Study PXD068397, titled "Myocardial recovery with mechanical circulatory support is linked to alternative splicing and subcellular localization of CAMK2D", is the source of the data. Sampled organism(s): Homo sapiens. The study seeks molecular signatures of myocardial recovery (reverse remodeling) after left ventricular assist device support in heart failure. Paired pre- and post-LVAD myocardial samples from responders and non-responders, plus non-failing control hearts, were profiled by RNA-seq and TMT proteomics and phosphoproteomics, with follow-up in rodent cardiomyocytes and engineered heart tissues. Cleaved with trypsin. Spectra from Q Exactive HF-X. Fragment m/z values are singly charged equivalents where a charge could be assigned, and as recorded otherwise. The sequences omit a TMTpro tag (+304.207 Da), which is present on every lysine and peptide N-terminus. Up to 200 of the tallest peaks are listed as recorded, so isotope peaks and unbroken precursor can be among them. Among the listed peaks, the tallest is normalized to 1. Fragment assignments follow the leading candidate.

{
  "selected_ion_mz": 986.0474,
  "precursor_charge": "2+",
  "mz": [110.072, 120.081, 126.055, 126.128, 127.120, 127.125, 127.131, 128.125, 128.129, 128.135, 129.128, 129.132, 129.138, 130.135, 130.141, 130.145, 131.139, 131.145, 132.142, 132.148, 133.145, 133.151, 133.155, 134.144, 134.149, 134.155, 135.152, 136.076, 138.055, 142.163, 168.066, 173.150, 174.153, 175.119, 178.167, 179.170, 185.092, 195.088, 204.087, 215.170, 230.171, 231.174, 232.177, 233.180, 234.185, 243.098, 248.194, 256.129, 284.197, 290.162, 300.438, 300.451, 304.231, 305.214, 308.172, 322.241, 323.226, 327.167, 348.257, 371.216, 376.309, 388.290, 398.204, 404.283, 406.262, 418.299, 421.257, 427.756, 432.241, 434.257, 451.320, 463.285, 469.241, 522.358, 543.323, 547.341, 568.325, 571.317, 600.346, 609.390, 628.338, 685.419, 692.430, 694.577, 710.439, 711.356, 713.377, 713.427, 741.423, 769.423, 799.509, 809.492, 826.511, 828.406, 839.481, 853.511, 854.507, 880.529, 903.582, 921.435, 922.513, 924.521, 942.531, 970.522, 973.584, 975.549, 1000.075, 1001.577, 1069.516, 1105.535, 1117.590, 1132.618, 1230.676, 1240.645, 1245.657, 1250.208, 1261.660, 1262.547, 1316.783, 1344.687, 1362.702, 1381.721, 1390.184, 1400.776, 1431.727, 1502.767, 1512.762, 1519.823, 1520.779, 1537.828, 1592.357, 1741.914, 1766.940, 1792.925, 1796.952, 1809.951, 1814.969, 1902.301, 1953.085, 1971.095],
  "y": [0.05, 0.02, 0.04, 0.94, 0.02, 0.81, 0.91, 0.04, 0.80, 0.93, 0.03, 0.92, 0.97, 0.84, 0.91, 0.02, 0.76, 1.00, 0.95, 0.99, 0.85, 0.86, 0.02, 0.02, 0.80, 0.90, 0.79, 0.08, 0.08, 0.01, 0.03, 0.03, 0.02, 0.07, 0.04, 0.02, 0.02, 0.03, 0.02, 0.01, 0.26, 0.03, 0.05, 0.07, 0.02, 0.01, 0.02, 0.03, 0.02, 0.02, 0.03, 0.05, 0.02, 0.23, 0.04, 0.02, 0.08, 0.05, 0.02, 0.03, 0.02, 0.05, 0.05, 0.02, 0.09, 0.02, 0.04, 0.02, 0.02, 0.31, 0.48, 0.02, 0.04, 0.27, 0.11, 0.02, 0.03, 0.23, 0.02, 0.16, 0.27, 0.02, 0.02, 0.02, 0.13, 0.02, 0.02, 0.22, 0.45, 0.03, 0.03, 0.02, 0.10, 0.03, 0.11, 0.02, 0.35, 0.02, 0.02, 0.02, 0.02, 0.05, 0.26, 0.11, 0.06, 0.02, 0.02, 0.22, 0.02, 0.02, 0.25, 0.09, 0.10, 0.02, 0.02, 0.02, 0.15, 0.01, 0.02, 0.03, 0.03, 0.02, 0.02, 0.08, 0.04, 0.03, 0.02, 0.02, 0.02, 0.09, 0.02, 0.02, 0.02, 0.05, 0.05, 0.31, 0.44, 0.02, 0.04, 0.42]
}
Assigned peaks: 451.320 [y1] | 522.358 [y2] | 609.390 [y3] | 710.439 [y4] | 839.481 [y5] | 970.522 [y6] | 1117.590 [y7] | 1230.676 [y8] | 1400.776 [y10] | 1537.828 [y11] | 769.423 [y11++] | 434.257 [b1] | 571.317 [b2] | 628.338 [b3] | 741.423 [b4] | 854.507 [b5] | 1001.577 [b6] | 1132.618 [b7] | 1261.660 [b8] | 1362.702 [b9] | 1520.779 [b11] | 692.430 [y4-H2O] | 1519.823 [y11-H2O] | 1344.687 [b9-H2O] | 1431.727 [b10-H2O] | 1502.767 [b11-H2O] | 406.262 [a1] | 543.323 [a2] | 600.346 [a3] | 713.427 [a4] | 826.511 [a5] | 973.584 [a6] | 1971.095 [precursor] | 195.088 [internal HG] | 284.197 [internal GLI] | 308.172 [internal HGL] | 421.257 [internal HGLI] | 110.072 [imm H] | 120.081 [imm F] | 305.214 [whole tag] | 126.128 [reporter ion] | 127.120 [reporter ion] | 127.125 [reporter ion] | 127.131 [reporter ion] | 128.125 [reporter ion] | 128.129 [reporter ion] | 128.135 [reporter ion] | 129.128 [reporter ion] | 129.132 [reporter ion] | 129.138 [reporter ion] | 130.135 [reporter ion] | 130.141 [reporter ion] | 130.145 [reporter ion] | 131.139 [reporter ion] | 131.145 [reporter ion] | 132.142 [reporter ion] | 132.148 [reporter ion] | 133.145 [reporter ion] | 133.151 [reporter ion] | 133.155 [reporter ion] | 134.144 [reporter ion] | 134.149 [reporter ion] | 134.155 [reporter ion] | 135.152 [reporter ion]
Peptide call: EHGLIFMETSAK (prob. 99%)
Mods: only the fixed ones | Calculated monoisotopic mass: 1970.0792 Da | Mass error: +0.5 ppm | Matched intensity: 87% | Neutral mass: 1970.080 Da